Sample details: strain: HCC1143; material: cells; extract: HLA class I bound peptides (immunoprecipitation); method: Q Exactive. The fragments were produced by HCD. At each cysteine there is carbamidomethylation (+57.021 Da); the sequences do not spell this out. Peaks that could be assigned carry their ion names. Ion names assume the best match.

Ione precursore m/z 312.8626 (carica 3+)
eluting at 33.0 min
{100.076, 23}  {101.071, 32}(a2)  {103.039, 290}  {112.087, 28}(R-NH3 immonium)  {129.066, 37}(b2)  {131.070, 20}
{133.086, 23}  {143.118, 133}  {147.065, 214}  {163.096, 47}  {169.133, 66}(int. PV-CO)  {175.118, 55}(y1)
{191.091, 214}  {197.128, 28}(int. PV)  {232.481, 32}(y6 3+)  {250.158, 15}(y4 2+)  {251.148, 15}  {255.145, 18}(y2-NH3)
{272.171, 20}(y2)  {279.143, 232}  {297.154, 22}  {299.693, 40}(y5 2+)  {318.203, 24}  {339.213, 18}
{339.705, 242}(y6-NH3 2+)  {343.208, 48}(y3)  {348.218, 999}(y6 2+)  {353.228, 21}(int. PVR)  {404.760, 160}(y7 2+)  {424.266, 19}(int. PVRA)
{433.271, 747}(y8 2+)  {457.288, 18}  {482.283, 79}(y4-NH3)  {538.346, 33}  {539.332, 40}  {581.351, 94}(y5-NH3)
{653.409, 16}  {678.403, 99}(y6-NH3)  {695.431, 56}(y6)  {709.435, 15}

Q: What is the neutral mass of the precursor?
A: Take the m/z, subtract 1.00728, multiply what remains by 3, and you get 935.566 Da.

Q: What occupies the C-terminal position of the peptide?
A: Arginine [R].

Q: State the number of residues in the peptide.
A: A total of 9 residues.

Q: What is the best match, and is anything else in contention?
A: AGIPVRAPR (confidence 0.99)